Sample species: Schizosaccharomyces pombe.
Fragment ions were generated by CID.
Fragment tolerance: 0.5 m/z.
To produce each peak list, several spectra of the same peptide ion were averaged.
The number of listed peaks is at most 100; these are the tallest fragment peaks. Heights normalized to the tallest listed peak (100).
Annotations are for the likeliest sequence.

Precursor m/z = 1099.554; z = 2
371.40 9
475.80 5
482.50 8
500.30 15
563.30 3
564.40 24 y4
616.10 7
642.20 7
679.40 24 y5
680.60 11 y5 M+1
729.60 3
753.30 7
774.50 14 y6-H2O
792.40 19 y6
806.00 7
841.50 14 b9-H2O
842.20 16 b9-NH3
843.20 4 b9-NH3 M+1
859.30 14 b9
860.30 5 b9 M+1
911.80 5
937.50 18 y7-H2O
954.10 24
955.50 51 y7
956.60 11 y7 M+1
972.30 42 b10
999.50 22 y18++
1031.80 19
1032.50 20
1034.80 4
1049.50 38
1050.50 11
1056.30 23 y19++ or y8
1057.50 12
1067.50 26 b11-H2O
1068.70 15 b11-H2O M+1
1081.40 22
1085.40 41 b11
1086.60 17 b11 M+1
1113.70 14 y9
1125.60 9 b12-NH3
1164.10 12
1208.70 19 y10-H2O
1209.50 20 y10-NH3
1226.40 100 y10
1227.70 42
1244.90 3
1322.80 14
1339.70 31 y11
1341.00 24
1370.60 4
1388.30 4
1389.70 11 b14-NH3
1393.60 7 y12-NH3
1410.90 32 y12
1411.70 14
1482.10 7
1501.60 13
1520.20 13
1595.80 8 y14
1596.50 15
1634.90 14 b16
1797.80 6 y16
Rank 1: SLISSDNAAILGTYIDELM[Oxidation]R
Confidence: 99%
Modifications: oxidation on M19 | Molecular formula: C94H156N24O34S | Share of listed intensity explained: 63% | Backbone bonds with an ion: 11 of 19 | Source protein: E3 ubiquitin-protein ligase ptr1 (ptr1, O13834) | Taxon: Schizosaccharomyces pombe